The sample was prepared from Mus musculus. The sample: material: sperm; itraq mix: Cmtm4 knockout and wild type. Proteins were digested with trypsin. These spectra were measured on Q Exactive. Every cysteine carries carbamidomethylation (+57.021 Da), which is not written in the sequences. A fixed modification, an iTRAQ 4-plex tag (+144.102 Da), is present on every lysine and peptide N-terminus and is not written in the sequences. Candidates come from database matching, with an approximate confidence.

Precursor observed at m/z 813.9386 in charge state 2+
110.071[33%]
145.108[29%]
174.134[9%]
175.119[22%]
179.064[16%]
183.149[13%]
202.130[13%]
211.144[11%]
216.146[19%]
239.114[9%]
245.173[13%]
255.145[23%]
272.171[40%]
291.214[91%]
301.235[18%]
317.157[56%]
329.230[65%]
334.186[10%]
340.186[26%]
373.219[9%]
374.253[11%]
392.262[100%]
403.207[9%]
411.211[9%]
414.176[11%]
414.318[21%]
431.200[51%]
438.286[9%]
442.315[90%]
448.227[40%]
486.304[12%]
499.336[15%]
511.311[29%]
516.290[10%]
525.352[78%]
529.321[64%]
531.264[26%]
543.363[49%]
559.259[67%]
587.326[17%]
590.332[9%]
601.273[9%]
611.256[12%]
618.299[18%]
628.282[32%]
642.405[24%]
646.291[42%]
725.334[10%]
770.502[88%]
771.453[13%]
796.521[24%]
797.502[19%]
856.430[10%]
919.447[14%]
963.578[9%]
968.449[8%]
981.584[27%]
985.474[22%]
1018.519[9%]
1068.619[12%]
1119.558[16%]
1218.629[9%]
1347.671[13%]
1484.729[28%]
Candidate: GDNQSPIELHTK
Probability: 0.99
Alternatives: none in contention
Chemical formula: C64[13C]6H115N19[15N]2O23 | Error: +0.6 ppm | Matched intensity: 52% | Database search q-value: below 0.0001 | From protein: Carbonic anhydrase 3 (Ca3, P16015) | Protein positions: 25-36 | Species: Mus musculus | Measured neutral mass: 1625.863 Da | Order taken from the database: P6-I7
Marked peaks:
110.071[33%] = immonium H
145.108[29%] = intact tag
174.134[9%] = a1
175.119[22%] = none
179.064[16%] = none
183.149[13%] = internal PI-CO
202.130[13%] = b1
211.144[11%] = internal PI
216.146[19%] = none
239.114[9%] = internal HT
245.173[13%] = none
255.145[23%] = none
272.171[40%] = none
291.214[91%] = y1
301.235[18%] = none
317.157[56%] = b2
329.230[65%] = none
334.186[10%] = none
340.186[26%] = internal PIE
373.219[9%] = none
374.253[11%] = y2-H2O
392.262[100%] = y2
403.207[9%] = a3
411.211[9%] = none
414.176[11%] = b3-NH3
414.318[21%] = none
431.200[51%] = b3
438.286[9%] = none
442.315[90%] = none
448.227[40%] = none
486.304[12%] = none
499.336[15%] = none
511.311[29%] = y3-H2O
516.290[10%] = none
525.352[78%] = none
529.321[64%] = y3
531.264[26%] = a4
543.363[49%] = none
559.259[67%] = b4
587.326[17%] = none
590.332[9%] = y9-NH3(2+)
601.273[9%] = none
611.256[12%] = none
618.299[18%] = a5
628.282[32%] = b5-H2O
642.405[24%] = y4
646.291[42%] = b5
725.334[10%] = b6-H2O
770.502[88%] = none
771.453[13%] = y5
796.521[24%] = none
797.502[19%] = none
856.430[10%] = b7
919.447[14%] = none
963.578[9%] = y7-H2O
968.449[8%] = b8-NH3
981.584[27%] = y7
985.474[22%] = b8
1018.519[9%] = none
1068.619[12%] = y8
1119.558[16%] = none
1218.629[9%] = none
1347.671[13%] = none
1484.729[28%] = none